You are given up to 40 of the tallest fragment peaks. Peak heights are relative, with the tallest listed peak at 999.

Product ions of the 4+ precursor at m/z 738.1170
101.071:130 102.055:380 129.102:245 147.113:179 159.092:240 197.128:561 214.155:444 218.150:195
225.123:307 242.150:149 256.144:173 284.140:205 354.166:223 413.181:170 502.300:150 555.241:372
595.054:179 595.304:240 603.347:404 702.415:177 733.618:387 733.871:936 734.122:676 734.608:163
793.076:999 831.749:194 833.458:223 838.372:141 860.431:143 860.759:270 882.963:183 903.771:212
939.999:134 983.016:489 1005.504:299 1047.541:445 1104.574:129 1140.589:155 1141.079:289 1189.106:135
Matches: {"QLESDPWESINDRFKVGDMVTGQVAK": 0.99}
Mods: none
Theoretical neutral mass: 2948.4338 Da
Precursor mass error: +1.7 ppm
Explained intensity: 83%
Bonds covered: 15 of 25
From protein: 30S ribosomal protein S1 (Amuc_0247, B2UME1)
Residues: 429-454
Taxon: Akkermansia muciniphila
Measured neutral mass: 2948.439 Da
Ions assigned: y1 (147.113); y2 (218.150); y5 (502.300); y6 (603.347); y7 (702.415); y8 (833.458); y10 (1005.504); y11 (1104.574); y16^2 (882.963); y18^2 (983.016); y19^2 (1047.541); y20^2 (1140.589); y21^2 (1189.106); y21^3 (793.076); y23^3 (860.431); b2 (242.150); y1-H2O (129.102); b2-NH3 (225.123); b3-NH3 (354.166); b5-H2O (555.241); b7-H2O (838.372); a1 (101.071); a2 (214.155); precursor-H2O^4 (733.618); precursor-NH3^4 (733.871); internal-PW-CO (256.144); internal-PW (284.140); internal-PWE (413.181); imm E (102.055); imm W (159.092); precursor-NH3^4+i (734.122); y23^3+i (860.759)

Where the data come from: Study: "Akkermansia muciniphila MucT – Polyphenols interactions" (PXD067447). The sample was sourced from Akkermansia muciniphila ATCC BAA-835. Sample conditions: strain: MucT (ATCC BAA-835); material: cells; medium: basal medium; treatment: vehicle control; time: 21 h. Digestion was done with trypsin. The spectra come from Orbitrap Exploris 480, and fragmentation was by HCD.